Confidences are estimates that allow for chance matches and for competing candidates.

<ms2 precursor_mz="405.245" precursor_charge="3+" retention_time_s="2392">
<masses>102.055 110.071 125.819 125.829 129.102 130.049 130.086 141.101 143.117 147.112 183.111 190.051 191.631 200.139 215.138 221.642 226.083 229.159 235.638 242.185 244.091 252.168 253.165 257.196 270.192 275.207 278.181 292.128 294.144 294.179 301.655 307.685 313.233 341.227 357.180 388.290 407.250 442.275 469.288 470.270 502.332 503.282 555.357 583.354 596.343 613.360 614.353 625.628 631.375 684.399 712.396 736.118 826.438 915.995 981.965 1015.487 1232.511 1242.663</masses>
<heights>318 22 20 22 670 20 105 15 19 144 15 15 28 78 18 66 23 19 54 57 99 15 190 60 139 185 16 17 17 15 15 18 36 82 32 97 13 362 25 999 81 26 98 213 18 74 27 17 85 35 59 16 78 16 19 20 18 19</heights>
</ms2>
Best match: LRAEIENIKK, probability 99%
Modifications: none; Molecular formula: C53H96N16O16; Bond coverage: 8 of 9; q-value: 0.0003; Measured neutral mass: 1212.713 Da
Peak identities:
ion	m/z
b4	470.270
y1-H2O	129.102
a4	442.275
imm(E)	102.055
b5	583.354
b2-NH3	253.165
y2	275.207
y1	147.112
b2	270.192
y1-NH3	130.086
int(EN)	244.091
a5	555.357
y3	388.290
y5	631.375
b3	341.227
y4	502.332
b7	826.438
y5-H2O	613.360
y2-H2O	257.196
b6	712.396
int(IK)	242.185
b4 2+	235.638
a3	313.233
a6	684.399
y5-NH3	614.353
int(EN-H2O)	226.083

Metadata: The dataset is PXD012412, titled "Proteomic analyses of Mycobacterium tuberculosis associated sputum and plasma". Species listed for the study: Mycobacterium tuberculosis and Homo sapiens. The sample: extract: FASP tryptic digest. Proteins were cut into peptides with trypsin. These are HCD spectra acquired on Q Exactive.